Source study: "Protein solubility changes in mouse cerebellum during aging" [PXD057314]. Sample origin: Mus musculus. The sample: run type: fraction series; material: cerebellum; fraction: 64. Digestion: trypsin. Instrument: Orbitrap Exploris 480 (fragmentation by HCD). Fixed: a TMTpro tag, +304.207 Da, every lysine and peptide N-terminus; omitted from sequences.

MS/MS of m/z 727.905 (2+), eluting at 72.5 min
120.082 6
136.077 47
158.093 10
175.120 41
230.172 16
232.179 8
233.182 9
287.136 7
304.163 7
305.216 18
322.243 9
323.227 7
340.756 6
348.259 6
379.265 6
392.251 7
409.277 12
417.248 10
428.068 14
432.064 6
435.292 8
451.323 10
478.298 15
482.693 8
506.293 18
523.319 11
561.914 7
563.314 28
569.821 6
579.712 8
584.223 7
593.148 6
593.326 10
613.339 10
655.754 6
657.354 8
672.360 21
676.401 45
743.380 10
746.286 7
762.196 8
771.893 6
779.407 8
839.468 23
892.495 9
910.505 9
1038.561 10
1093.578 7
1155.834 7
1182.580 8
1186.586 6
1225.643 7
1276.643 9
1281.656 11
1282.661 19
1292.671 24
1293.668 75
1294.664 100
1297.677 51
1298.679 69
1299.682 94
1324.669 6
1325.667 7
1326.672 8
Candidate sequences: {"GSNLYAQLER": "99%"}
Modifications: only the fixed ones | Theoretical neutral mass: 1453.7850 Da | Matched intensity: 26% | Protein: TBC1 domain family, member 19 (Tbc1d19, Q8VDV7) | Protein positions: 21-30 | Organism: Mus musculus | Residues the ladder does not order: S2-N3
Ions assigned: 175.120 is y1, 304.163 is y2, 417.248 is y3, 779.407 is y6, 892.495 is y7, 1093.578 is y9, 563.314 is b3, 676.401 is b4, 839.468 is b5, 910.505 is b6, 1038.561 is b7, 158.093 is y1-NH3, 287.136 is y2-NH3, 136.077 is imm. Y, 305.216 is tag ion